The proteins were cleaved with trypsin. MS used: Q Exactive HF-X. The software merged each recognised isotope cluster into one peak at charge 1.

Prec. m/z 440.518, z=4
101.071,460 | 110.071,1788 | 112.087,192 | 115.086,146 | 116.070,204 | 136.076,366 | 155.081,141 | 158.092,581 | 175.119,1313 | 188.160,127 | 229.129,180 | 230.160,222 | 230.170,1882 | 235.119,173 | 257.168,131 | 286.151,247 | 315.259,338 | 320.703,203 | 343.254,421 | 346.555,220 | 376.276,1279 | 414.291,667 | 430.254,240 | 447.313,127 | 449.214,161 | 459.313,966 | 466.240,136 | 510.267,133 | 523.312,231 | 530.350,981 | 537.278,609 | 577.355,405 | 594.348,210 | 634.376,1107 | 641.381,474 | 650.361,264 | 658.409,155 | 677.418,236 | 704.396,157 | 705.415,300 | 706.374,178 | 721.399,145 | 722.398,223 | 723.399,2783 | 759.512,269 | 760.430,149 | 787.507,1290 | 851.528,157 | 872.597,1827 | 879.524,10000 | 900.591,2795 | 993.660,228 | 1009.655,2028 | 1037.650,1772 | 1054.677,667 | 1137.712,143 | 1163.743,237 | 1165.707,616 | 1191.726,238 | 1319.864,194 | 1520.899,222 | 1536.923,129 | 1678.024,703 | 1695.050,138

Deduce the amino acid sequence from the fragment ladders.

The 4+ precursor at m/z 440.518 corresponds to a neutral mass of 1758.043 Da.

y ions, from the C-terminus, starting at water plus a proton (19.018):
y1 376.276: +357.258 = K(+229.16)
y2 523.312: +147.036 = M(+15.99)
y3 594.348: +71.036 = A
The last y ion falls 1164.70 short of MH+, which corresponds to an unresolved gap

The b series goes from the N-terminus, and its starting value is a proton (1.007):
b2 430.254: +429.247 = perhaps A + E, after taking off the terminal +229.16 (order unknown)
b3 787.507: +357.253 = K(+229.16)
b4 900.591: +113.084 = L/I
b5 1037.650: +137.059 = H
b6 1165.707: +128.057 = Q
Step from the final b ion to the whole peptide (MH+ - H2O): 575.33 = an unresolved gap

Reading, N- to C-terminus: [429.247]K[TMT6plex]LHQAM[Oxidation]K[TMT6plex] (unresolved stretches are given as masses). L is written for L/I.

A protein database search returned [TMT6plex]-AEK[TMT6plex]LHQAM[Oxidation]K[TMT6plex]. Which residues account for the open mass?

429.247 = [TMT6plex]-AE (calculated 429.243)
The peptide's calculated mass is 1758.043 Da.

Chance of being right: 0.99
Fragment matches: 101.07 -> Imm-Q | 110.07 -> Imm-H | 230.17 -> whole tag | 346.56 -> b5+++ | 376.28 -> y1 | 430.25 -> b2 | 459.31 -> y2-CH4SO | 523.31 -> y2 | 530.35 -> y3-CH4SO | 594.35 -> y3 | 658.41 -> y4-CH4SO | 704.40 -> y4-H2O | 759.51 -> a3 | 787.51 -> b3 | 872.60 -> a4 | 900.59 -> b4 | 1009.66 -> a5 | 1037.65 -> b5 | 1137.71 -> a6 | 1165.71 -> b6